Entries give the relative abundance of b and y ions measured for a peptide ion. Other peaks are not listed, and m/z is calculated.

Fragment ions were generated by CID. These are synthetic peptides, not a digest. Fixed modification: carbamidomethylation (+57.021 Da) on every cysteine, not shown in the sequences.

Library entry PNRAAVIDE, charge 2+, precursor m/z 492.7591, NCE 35
148.060|4 = y_1
255.643|1 = b_5 2+
263.087|35 = y_2
305.177|6 = b_6 2+
361.719|11 = b_7 2+
368.204|4 = b_3
376.171|14 = y_3
419.233|100 = b_8 2+
439.241|3 = b_4
475.240|14 = y_4
510.278|15 = b_5
609.347|54 = b_6
617.314|5 = y_6
722.431|76 = b_7
773.415|2 = y_7
837.458|15 = b_8
887.458|1 = y_8

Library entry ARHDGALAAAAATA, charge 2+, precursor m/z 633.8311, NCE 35
191.103|1 = y_2
262.140|1 = y_3
396.709|2 = b_8 2+
404.214|3 = y_5
432.228|6 = b_9 2+
467.746|27 = b_10 2+
475.251|2 = y_6
480.231|2 = b_4
503.265|63 = b_11 2+
520.262|1 = y_12 2+
538.783|100 = b_12 2+
546.288|3 = y_7
589.307|100 = b_13 2+
598.313|4 = y_13 2+
608.290|3 = b_6
721.374|4 = b_7
792.411|8 = b_8
863.448|10 = b_9
934.485|13 = b_10
1005.522|8 = b_11
1076.560|7 = b_12

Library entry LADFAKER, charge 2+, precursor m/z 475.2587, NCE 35
175.119|17 = y_1
185.128|15 = b_2
300.155|27 = b_3
304.162|13 = y_2
325.685|33 = y_5 2+
383.198|100 = y_6 2+
388.203|1 = b_7 2+
418.717|98 = y_7 2+
432.257|29 = y_3
447.224|7 = b_4
503.294|47 = y_4
518.261|6 = b_5
646.356|1 = b_6
650.362|38 = y_5
765.389|59 = y_6
775.398|7 = b_7
836.426|10 = y_7

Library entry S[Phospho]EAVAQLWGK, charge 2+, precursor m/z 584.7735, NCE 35
204.134|13 = y_2
297.048|7 = b_2
316.182|1 = y_5 2+
368.085|37 = b_3
390.214|20 = y_3
401.235|1 = y_7 2+
436.753|2 = y_8 2+
467.154|45 = b_4
501.274|2 = y_9 2+
503.298|18 = y_4
538.191|8 = b_5
631.356|19 = y_5
666.249|4 = b_6
702.393|100 = y_6
779.333|6 = b_7
801.462|35 = y_7
872.499|11 = y_8
965.413|8 = b_8
1022.434|1 = b_9

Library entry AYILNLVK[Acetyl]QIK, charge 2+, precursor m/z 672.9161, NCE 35
235.108|11 = b_2
260.197|9 = y_2
348.192|24 = b_3
388.255|26 = y_3
442.782|1 = y_7 2+
461.276|12 = b_4
499.324|3 = y_8 2+
543.321|1 = b_9 2+
555.866|15 = y_9 2+
558.361|80 = y_4
575.319|11 = b_5
599.863|2 = b_10 2+
637.398|2 = y_10 2+
657.429|59 = y_5
688.403|18 = b_6
770.513|49 = y_6
787.471|19 = b_7
884.556|51 = y_7
957.577|27 = b_8
997.640|29 = y_8
1085.635|22 = b_9
1110.724|8 = y_9
1198.719|100 = b_10

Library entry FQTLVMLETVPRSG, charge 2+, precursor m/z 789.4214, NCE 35
276.134|3 = b_2
319.172|2 = y_3
377.182|1 = b_3
416.225|100 = y_4
490.266|2 = b_4
515.294|23 = y_5
544.792|2 = y_10 2+
589.334|7 = b_5
601.334|18 = y_11 2+
616.341|14 = y_6
651.858|2 = y_12 2+
708.389|7 = b_12 2+
720.375|5 = b_6
745.384|19 = y_7
751.905|13 = b_13 2+
833.459|6 = b_7
858.468|11 = y_8
962.502|8 = b_8
989.508|20 = y_9
1063.549|14 = b_9
1088.577|8 = y_10
1162.618|25 = b_10
1201.661|3 = y_11
1302.709|6 = y_12

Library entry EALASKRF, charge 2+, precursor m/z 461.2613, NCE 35
166.086|22 = y_1
201.087|22 = b_2
304.679|22 = y_5 2+
314.171|11 = b_3
322.187|22 = y_2
361.221|100 = y_6 2+
378.722|100 = b_7 2+
396.740|56 = y_7 2+
450.282|22 = y_3
537.314|67 = y_4
608.352|78 = y_5
721.436|22 = y_6
756.436|33 = b_7

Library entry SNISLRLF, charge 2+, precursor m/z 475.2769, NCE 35
166.086|9 = y_1
202.082|56 = b_2
279.170|12 = y_2
315.166|32 = b_3
336.195|1 = b_6 2+
374.739|8 = y_6 2+
392.737|6 = b_7 2+
402.198|11 = b_4
431.761|1 = y_7 2+
435.271|15 = y_3
515.282|3 = b_5
548.355|25 = y_4
635.388|100 = y_5
671.383|13 = b_6
748.472|39 = y_6
784.468|18 = b_7

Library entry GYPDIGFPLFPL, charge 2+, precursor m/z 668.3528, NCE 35
229.155|23 = y_2
376.223|14 = y_3
433.172|1 = b_4
489.307|1 = y_4
546.256|51 = b_5
586.360|100 = y_5
603.277|36 = b_6
733.428|10 = y_6
750.346|96 = b_7
790.450|40 = y_7
903.534|1 = y_8
960.483|12 = b_9
1107.551|49 = b_10

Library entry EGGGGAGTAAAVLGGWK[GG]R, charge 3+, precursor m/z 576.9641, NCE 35
359.193|2 = y_5 2+
415.735|3 = y_6 2+
417.257|2 = y_2
465.269|1 = y_7 2+
500.788|4 = y_8 2+
536.307|5 = y_9 2+
603.336|1 = y_3
622.349|11 = y_11 2+
650.860|100 = y_12 2+
660.358|3 = y_4
686.378|21 = y_13 2+
714.889|35 = y_14 2+
717.379|10 = y_5
729.316|1 = b_10
743.400|4 = y_15 2+
771.910|7 = y_16 2+
777.887|1 = b_17 2+
800.353|2 = b_11
830.463|3 = y_6